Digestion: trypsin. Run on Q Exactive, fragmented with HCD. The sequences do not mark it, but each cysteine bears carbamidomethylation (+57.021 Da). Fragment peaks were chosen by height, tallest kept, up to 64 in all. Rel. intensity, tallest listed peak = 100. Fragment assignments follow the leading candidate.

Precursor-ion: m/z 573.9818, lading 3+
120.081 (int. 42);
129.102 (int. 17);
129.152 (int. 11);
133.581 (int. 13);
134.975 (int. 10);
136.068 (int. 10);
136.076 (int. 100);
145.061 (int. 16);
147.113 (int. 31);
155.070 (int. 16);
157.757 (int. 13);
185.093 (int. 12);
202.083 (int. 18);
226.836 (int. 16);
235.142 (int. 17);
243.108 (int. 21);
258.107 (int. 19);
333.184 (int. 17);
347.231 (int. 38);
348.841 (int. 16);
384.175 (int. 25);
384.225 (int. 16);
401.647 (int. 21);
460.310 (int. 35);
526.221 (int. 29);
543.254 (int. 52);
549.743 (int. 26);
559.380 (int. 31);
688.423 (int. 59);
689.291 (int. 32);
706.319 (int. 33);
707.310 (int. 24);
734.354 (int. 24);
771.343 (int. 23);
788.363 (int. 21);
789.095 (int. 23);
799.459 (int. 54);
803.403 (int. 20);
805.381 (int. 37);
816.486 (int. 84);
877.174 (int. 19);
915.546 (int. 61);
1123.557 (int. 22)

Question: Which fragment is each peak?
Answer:
m/z 147.113: y1 +K
m/z 347.231: y3 +SI
m/z 460.310: y4 +L
m/z 559.380: y5 +V
m/z 688.423: y6 +E
m/z 816.486: y7 +Q
m/z 915.546: y8 +V
m/z 145.061: b2 +SG
m/z 202.083: b3 +G
m/z 543.254: b6 +VNQ
m/z 706.319: b7 +Y
m/z 805.381: b8 +V
m/z 129.102: y1-H2O
m/z 799.459: y7-NH3
m/z 526.221: b6-NH3
m/z 689.291: b7-NH3
m/z 788.363: b8-NH3
m/z 243.108: internal NQ
m/z 258.107: internal QE
m/z 136.076: Y immonium

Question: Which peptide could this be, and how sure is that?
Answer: SGGVNQYVVQEVLSIK - very high